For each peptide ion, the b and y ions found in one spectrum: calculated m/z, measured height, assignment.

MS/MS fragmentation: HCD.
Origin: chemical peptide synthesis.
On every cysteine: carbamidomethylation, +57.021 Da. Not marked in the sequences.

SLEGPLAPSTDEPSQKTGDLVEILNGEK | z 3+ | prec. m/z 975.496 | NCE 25
<peaks>
147.11/8 y1
201.12/125 b2
330.17/43 b3
333.18/10 y3
387.19/46 b4
447.22/21 y4
484.24/7 b5
560.30/23 y5
597.32/39 b6
668.36/165 b7
673.39/21 y6
708.39/8 y13^2
802.43/25 y7
864.46/62 y16^2
901.50/19 y8
928.98/47 y17^2
986.50/19 y18^2
1014.58/19 y9
1037.02/19 y19^2
1080.54/27 y20^2
1129.06/999 y21^2
1164.58/187 y22^2
1186.63/18 y11
1221.12/29 y23^2
1269.65/123 y24^2
1287.68/24 y12
1298.16/129 y25^2
1362.68/40 y26^2
1727.92/13 y16
</peaks>

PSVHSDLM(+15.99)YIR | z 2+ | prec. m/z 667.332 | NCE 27
<peaks>
175.12/270 y1
185.09/159 b2
284.16/131 b3
288.20/27 y2
421.22/357 b4
451.27/98 y3
508.25/36 b5
525.76/999 y8^2
575.29/576 y9^2
580.28/33 b10^2
598.30/39 y4
618.81/431 y10^2
623.28/175 b6
711.39/217 y5
826.41/218 y6
883.40/47 b8
913.44/923 y7
1050.50/484 y8
1149.57/56 y9
1159.55/46 b10
1236.60/41 y10
</peaks>

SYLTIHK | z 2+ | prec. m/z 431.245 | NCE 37
<peaks>
147.11/239 y1
251.10/351 b2
284.17/999 y2
387.73/12 y6^2
397.26/163 y3
498.30/315 y4
611.39/355 y5
774.45/28 y6
</peaks>

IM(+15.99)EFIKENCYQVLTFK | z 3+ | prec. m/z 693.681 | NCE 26
<peaks>
147.11/72 y1
261.13/233 b2
294.18/98 y2
390.17/131 b3
395.23/138 y3
508.31/99 y4
511.25/19 b8^2
529.77/29 y8^2
537.24/70 b4
591.27/16 b9^2
607.38/128 y5
650.32/94 b5
651.31/32 y10^2
715.36/196 y11^2
735.44/156 y6
736.83/51 b11^2
771.90/162 y12^2
786.37/49 b12^2
845.44/275 y13^2
893.43/18 b14^2
898.50/116 y7
909.96/999 y14^2
983.48/412 y15^2
1021.50/17 b8
1058.53/50 y8
1172.58/37 y9
1181.53/22 b9
1301.62/60 y10
1429.71/30 y11
</peaks>

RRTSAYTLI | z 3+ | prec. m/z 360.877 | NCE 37
<peaks>
132.10/999 y1
157.11/77 b2^2
207.63/64 b3^2
245.19/48 y2
251.15/324 b4^2
286.67/545 b5^2
313.21/35 b2
368.20/571 b6^2
414.26/26 b3
418.72/156 b7^2
501.29/63 b4
572.33/292 b5
735.39/178 b6
836.44/26 b7
</peaks>

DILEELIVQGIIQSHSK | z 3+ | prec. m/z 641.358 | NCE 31
<peaks>
147.11/131 y1
229.12/999 b2
234.14/133 y2
342.20/223 b3
458.24/211 y4
499.27/177 y9^2
548.81/376 y10^2
586.29/243 y5
605.35/296 y11^2
661.89/246 y12^2
699.38/358 y6
726.41/464 y13^2
790.94/613 y14^2
812.46/139 y7
847.48/816 y15^2
869.48/830 y8
997.54/718 y9
1096.61/690 y10
1209.69/171 y11
</peaks>

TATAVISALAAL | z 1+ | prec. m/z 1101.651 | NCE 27
<peaks>
345.18/474 b4
444.25/672 b5
557.33/369 b6
644.36/452 b7
658.41/589 y7
715.40/999 b8
828.48/463 b9
899.52/922 b10
</peaks>

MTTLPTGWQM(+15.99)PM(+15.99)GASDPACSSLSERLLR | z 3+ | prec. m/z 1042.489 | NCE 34
<peaks>
175.12/143 y1
233.10/129 b2
288.20/21 y2
334.14/166 b3
401.29/42 y3
530.81/24 y9^2
557.39/41 y4
694.87/999 y12^2
752.38/23 y13^2
795.90/41 y14^2
859.93/59 y16^2
888.43/20 b8
981.97/137 y18^2
1055.49/47 y19^2
1060.61/24 y9
1163.52/110 b10
1241.07/23 y22^2
1340.12/29 y24^2
1388.73/454 y12
</peaks>

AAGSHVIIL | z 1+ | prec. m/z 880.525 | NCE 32
<peaks>
424.19/588 b5
523.26/999 b6
636.35/401 b7
749.43/112 b8
</peaks>

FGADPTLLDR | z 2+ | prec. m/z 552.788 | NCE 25
<peaks>
175.12/42 y1
205.10/361 b2
276.13/189 b3
290.15/42 y2
309.18/2 y5^2
357.71/216 y6^2
391.16/549 b4
403.23/71 y3
415.22/55 y7^2
450.74/13 y8^2
479.25/11 y9^2
488.21/14 b5
516.31/39 y4
589.26/12 b6
617.36/65 y5
702.35/23 b7
714.41/999 y6
815.43/10 b8
829.44/256 y7
900.48/160 y8
930.46/7 b9
957.50/216 y9
</peaks>